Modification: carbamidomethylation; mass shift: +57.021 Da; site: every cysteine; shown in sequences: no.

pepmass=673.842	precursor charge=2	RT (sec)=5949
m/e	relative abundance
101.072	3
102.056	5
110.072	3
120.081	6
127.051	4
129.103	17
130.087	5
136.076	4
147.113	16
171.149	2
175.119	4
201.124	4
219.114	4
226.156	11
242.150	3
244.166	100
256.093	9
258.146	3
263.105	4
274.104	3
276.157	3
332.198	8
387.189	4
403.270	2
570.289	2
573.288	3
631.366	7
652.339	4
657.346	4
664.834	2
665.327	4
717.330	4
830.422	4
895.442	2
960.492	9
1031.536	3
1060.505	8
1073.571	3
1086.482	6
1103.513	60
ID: [Carbamyl]-TEISFRPNDPK (0.99)
Modified residues: carbamylation on the N-terminus; Calculated mass: 1345.6626 Da; Protein: Sodium/potassium-transporting ATPase subunit beta-1 (ATP1B1, P05026); Location: 86-96; Taxon: Homo sapiens; Measured neutral mass: 1345.669 Da; Order not fixed by the main ion series: T1-E2, S4-R6, P7-D9
What each peak is: {"102.056": "immonium E", "120.081": "immonium F", "129.103": "y1-H2O", "130.087": "y1-NH3", "147.113": "y1", "201.124": "int(IS)", "226.156": "y2-H2O", "244.166": "y2", "256.093": "b2-H2O", "274.104": "b2", "387.189": "b3", "570.289": "y5", "664.834": "parent-H2O^2", "665.327": "parent-NH3^2", "960.492": "y8", "1073.571": "y9", "1086.482": "b9-NH3", "1103.513": "b9"}

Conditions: Sample: Homo sapiens. Sample conditions: material: cell line; strain: IGROV1. The protease used was trypsin. These are HCD spectra.